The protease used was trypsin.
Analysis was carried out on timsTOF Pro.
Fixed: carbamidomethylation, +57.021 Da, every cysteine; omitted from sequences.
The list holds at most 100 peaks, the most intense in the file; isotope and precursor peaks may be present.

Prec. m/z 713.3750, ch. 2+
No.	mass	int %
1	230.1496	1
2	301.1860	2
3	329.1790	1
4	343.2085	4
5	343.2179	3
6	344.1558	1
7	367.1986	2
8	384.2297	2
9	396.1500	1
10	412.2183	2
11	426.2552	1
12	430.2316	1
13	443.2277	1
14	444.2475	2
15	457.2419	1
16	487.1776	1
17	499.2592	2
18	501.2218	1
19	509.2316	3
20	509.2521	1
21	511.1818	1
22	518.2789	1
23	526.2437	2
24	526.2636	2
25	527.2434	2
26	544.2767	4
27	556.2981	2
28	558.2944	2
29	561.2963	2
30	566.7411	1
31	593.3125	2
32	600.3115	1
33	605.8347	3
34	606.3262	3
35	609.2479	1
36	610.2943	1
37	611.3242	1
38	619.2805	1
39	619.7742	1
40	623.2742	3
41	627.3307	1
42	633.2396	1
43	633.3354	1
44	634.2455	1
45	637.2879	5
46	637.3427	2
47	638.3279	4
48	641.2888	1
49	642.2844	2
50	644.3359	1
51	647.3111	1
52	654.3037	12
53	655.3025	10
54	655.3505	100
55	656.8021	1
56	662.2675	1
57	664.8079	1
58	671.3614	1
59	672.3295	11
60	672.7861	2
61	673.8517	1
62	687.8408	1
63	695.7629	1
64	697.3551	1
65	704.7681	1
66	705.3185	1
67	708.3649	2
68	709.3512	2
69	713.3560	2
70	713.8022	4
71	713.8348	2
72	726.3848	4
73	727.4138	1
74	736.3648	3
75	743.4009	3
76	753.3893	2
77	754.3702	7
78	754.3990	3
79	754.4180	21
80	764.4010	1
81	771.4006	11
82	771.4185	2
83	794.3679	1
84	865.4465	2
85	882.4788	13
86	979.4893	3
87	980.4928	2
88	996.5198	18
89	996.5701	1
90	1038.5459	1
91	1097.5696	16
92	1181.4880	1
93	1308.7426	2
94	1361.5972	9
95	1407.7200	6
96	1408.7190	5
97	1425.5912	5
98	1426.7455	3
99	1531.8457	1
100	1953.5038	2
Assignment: SGALTNQVPNTPAR, near certain
PTMs: none | Elemental formula: C59H100N20O21 | Source protein: Complement C3 isoform X1 (LOC106564830, A0A1S3L7F1) | Observed mass: 1424.735 Da
Peak labels:
| m/z | ion |
|---|---|
| 343.2085 | y3 |
| 558.2944 | y5 |
| 655.3505 | y6 |
| 754.4180 | y7 |
| 882.4788 | y8 |
| 996.5198 | y9 |
| 1097.5696 | y10 |
| 605.8347 | y11++ |
| 329.1790 | b4 |
| 430.2316 | b5 |
| 544.2767 | b6 |
| 672.3295 | b7 |
| 771.4006 | b8 |
| 637.3427 | y6-H2O |
| 638.3279 | y6-NH3 |
| 865.4465 | y8-NH3 |
| 979.4893 | y9-NH3 |
| 412.2183 | b5-H2O |
| 526.2636 | b6-H2O |
| 753.3893 | b8-H2O |
| 754.3702 | b8-NH3 |
| 301.1860 | a4 |
| 644.3359 | a7 |
| 743.4009 | a8 |
| 344.1558 | internal-TNQ |
| 443.2277 | internal-TNQV |
| 457.2419 | internal-LTNQ |
| 980.4928 | y9-NH3 isotope |